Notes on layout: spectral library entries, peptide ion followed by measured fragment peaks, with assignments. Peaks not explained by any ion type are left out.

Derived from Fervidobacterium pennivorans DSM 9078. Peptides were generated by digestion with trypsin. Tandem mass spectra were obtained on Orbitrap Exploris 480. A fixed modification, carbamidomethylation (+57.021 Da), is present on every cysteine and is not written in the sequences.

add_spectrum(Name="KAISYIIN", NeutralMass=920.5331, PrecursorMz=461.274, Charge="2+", masses=np.array([133.06, 136.08, 185.13, 200.14, 201.12, 223.11, 228.14, 229.12, 246.14, 251.10, 277.15, 285.23, 295.21, 313.22, 346.17, 364.19, 400.26, 435.23, 477.27, 545.31, 563.32, 648.41, 658.39, 676.40, 789.49]), heights=np.array([100, 14, 2, 4, 3, 2, 3, 7, 13, 7, 2, 3, 5, 11, 4, 10, 4, 4, 6, 9, 27, 11, 6, 29, 4]), ion=["y1", "imm. Y", "internal-AI", "b2", "internal-IS", "internal-SY-CO", "y2-H2O", "y2-NH3", "y2", "internal-SY", "internal-YI", "a3", "b3-H2O", "b3", "internal-ISY-H2O", "internal-ISY", "b4", "internal-AISY", "internal-ISYI", "b5-H2O", "b5", "a6", "b6-H2O", "b6", "b7"])
P(correct): 99%